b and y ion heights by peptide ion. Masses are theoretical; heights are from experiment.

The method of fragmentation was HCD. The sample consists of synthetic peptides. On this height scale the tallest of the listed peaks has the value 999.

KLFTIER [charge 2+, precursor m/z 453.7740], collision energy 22
175.12 66 y(1)
242.19 146 b(2)
304.16 23 y(2)
333.18 9 y(5)++
389.25 44 b(3)
389.73 10 y(6)++
417.25 43 y(3)
490.30 12 b(4)
518.29 193 y(4)
603.39 12 b(5)
665.36 999 y(5)
732.43 31 b(6)
778.45 744 y(6)

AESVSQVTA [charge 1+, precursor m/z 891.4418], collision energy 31
191.10 208 y(2)
201.09 789 b(2)
288.12 999 b(3)
387.19 514 b(4)
474.22 352 b(5)
602.28 612 b(6)
701.35 453 b(7)

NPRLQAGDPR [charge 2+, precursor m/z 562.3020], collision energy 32
175.12 46 y(1)
212.10 3 b(2)
272.17 999 y(2)
368.20 6 b(3)
369.21 1 b(7)++
481.29 3 b(4)
515.26 1 y(5)
609.35 2 b(5)
737.41 2 b(7)
756.40 2 y(7)
852.43 843 b(8)

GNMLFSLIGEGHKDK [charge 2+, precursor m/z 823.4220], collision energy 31
147.11 95 y(1)
172.07 399 b(2)
262.14 142 y(2)
303.11 999 b(3)
390.23 78 y(3)
416.20 306 b(4)
527.29 90 y(4)
542.29 24 y(10)++
563.26 78 b(5)
584.32 213 y(5)
615.83 167 y(11)++
650.30 58 b(6)
672.37 152 y(12)++
713.36 118 y(6)
737.89 149 y(13)++
750.37 26 b(14)++
763.38 79 b(7)
770.38 856 y(7)
794.91 22 y(14)++
876.46 23 b(8)
883.46 579 y(8)
996.55 301 y(9)
1083.58 901 y(10)
1230.65 904 y(11)
1343.73 140 y(12)
1384.70 27 b(13)

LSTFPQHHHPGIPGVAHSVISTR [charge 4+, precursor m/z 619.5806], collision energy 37
175.12 169 y(1)
201.12 182 b(2)
267.15 25 y(7)+++
276.17 30 y(2)
302.17 28 b(3)
400.22 244 y(7)++
435.74 96 y(8)++
476.28 227 y(4)
485.28 32 y(9)++
513.79 84 y(10)++
543.27 17 b(9)++
562.31 999 y(11)++
575.35 286 y(5)
591.79 19 b(10)++
601.32 23 y(17)+++
618.86 21 y(12)++
620.30 284 b(11)++
662.38 832 y(6)
676.36 182 y(19)+++
676.85 36 b(12)++
695.89 234 y(14)++
725.37 56 b(13)++
725.38 56 y(20)+++
753.88 45 b(14)++
764.42 77 y(15)++
799.44 398 y(7)
832.95 34 y(16)++
838.94 39 b(16)++
870.48 311 y(8)
901.48 40 y(17)++
948.47 48 b(8)
969.55 51 y(9)
1014.04 51 y(19)++
1026.57 137 y(10)
1085.53 53 b(9)
1123.62 612 y(11)
1236.71 18 y(12)
1239.60 33 b(11)
1293.73 46 y(13)
1390.78 182 y(14)

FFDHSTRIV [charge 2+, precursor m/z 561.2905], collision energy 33
118.09 31 y(1)
231.17 15 y(2)
295.14 108 b(2)
356.71 582 y(6)++
387.27 38 y(3)
410.17 82 b(3)
414.22 366 y(7)++
446.21 205 b(7)++
487.76 390 y(8)++
488.32 186 y(4)
502.75 74 b(8)++
547.23 60 b(4)
575.35 999 y(5)
634.26 32 b(5)
712.41 735 y(6)
827.44 775 y(7)
891.41 19 b(7)
974.51 145 y(8)

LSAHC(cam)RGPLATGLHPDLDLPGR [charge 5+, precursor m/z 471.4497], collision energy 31
165.10 336 y(3)++
175.12 181 y(1)
201.12 87 b(2)
232.14 229 y(2)
329.19 999 y(3)
391.69 22 b(7)++
409.22 50 b(4)
440.22 62 b(8)++
441.74 28 y(8)++
442.28 75 y(4)
491.26 29 b(14)+++
496.76 91 b(9)++
510.27 27 y(9)++
532.28 61 b(10)++
557.30 42 y(5)
561.95 272 b(16)+++
595.32 38 y(11)++
599.65 66 b(17)+++
611.31 83 b(12)++
637.99 586 b(18)+++
645.84 33 y(12)++
667.85 81 b(13)++
736.38 97 b(14)++
882.47 43 y(8)
956.48 54 b(18)++
1221.62 23 b(12)
1334.70 31 b(13)

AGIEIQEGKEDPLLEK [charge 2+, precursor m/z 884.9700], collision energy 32
129.07 13 b(2)
147.11 180 y(1)
242.15 309 b(3)
276.16 234 y(2)
371.19 599 b(4)
389.24 225 y(3)
484.28 128 b(5)
502.32 41 y(4)
585.79 39 b(11)++
599.38 999 y(5)
612.34 75 b(6)
634.31 85 b(12)++
643.34 52 y(11)++
690.85 33 b(13)++
699.88 137 y(12)++
714.40 90 y(6)
741.38 68 b(7)
747.40 14 b(14)++
764.40 116 y(13)++
811.92 7 b(15)++
820.94 29 y(14)++
843.45 81 y(7)
849.45 32 y(15)++
926.49 34 b(9)
971.54 46 y(8)
1028.56 277 y(9)
1055.54 58 b(10)
1157.60 245 y(10)
1170.56 405 b(11)
1285.66 188 y(11)
1380.70 71 b(13)
1398.75 110 y(12)
1493.78 43 b(14)
1527.79 37 y(13)
1622.83 23 b(15)

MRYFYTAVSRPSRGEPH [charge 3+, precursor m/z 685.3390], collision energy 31
156.08 999 y(1)
253.13 772 y(2)
288.15 168 b(2)
390.19 45 y(7)++
439.19 51 y(4)
596.81 46 y(11)++
598.28 37 b(4)
638.32 416 b(10)++
647.34 131 y(12)++
728.87 188 y(13)++
761.34 113 b(5)
779.38 340 y(7)
802.40 353 y(14)++
808.41 68 b(13)++
836.92 50 b(14)++
862.39 58 b(6)
883.93 767 y(15)++
901.44 146 b(15)++
933.43 152 b(7)

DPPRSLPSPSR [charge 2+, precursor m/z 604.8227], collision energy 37
175.12 54 y(1)
213.09 3 b(2)
359.20 9 y(3)
446.24 2 y(4)
450.26 28 y(8)++
466.24 1 b(4)
498.78 37 y(9)++
543.29 35 y(5)
547.31 999 y(10)++
656.37 11 y(6)
666.36 2 b(6)
743.40 36 y(7)
850.44 3 b(8)
899.51 2 y(8)
996.56 2 y(9)
1034.53 3 b(10)

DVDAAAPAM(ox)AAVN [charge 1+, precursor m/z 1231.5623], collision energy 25
303.17 5 y(3)
330.13 8 b(3)
401.17 19 b(4)
472.20 63 b(5)
521.24 43 y(5)
543.24 125 b(6)
640.29 23 b(7)
689.33 999 y(7)
711.33 41 b(8)
760.37 249 y(8)
831.40 34 y(9)
858.37 85 b(9)
902.44 15 y(10)
929.40 135 b(10)
1000.44 176 b(11)
1017.47 12 y(11)
1099.51 149 b(12)

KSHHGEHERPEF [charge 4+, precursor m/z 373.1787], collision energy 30
166.09 999 y(1)
353.19 101 b(3)
379.84 230 y(9)+++
392.18 199 y(3)
399.20 89 b(10)+++
407.19 79 b(7)++
407.70 332 y(6)++
425.53 396 y(10)+++
442.21 178 b(11)+++
454.54 264 y(11)+++
500.73 335 y(8)++
569.26 656 y(9)++
677.33 687 y(5)
814.38 103 y(6)

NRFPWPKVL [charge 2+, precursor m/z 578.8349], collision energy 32
132.10 20 y(1)
231.17 55 y(2)
271.15 47 b(2)
351.18 44 b(5)++
359.27 19 y(3)
399.71 65 b(6)++
418.22 78 b(3)
456.32 70 y(4)
463.75 36 b(7)++
513.29 361 b(8)++
515.27 25 b(4)
701.35 999 b(5)
926.50 211 b(7)

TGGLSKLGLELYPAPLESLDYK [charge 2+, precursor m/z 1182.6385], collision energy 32
216.10 165 b(3)
310.18 383 y(2)
416.21 227 b(5)
425.20 213 y(3)
544.31 210 b(6)
625.32 218 y(5)
657.39 501 b(7)
754.36 151 y(6)
964.50 695 y(8)
1069.63 208 b(11)
1132.59 999 y(10)
1232.69 211 b(12)
1295.65 230 y(11)
1707.88 161 y(15)